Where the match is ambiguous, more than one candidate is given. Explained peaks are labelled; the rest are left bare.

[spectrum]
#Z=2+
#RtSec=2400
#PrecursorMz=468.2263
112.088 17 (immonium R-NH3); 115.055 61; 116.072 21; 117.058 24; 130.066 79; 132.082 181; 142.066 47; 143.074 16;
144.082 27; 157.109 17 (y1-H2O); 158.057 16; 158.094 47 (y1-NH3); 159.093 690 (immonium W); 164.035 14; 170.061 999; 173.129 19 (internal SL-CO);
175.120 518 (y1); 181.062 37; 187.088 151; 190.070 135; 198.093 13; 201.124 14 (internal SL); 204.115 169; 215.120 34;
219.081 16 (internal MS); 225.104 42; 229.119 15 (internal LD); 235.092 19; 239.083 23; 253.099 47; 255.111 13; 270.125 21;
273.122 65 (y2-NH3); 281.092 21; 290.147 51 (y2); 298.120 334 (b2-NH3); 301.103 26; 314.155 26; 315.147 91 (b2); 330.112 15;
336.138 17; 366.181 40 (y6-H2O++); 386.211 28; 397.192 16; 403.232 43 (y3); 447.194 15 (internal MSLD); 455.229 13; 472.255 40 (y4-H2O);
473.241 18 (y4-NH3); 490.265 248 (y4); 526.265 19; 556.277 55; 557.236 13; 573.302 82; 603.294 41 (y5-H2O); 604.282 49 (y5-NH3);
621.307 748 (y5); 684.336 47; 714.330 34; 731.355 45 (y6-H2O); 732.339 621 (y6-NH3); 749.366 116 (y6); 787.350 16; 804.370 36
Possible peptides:
- WQMSLDR (99%)
PTMs: none
Calculated monoisotopic mass: 934.4331 Da
Precursor error: +5.3 ppm
Source protein: Enolase-phosphatase E1 (ENOPH1, Q9UHY7)
Position in protein: 99-105
Taxon: Homo sapiens
Order taken from the database: none

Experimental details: The sample was sourced from Homo sapiens. Note that fragmentation was by HCD.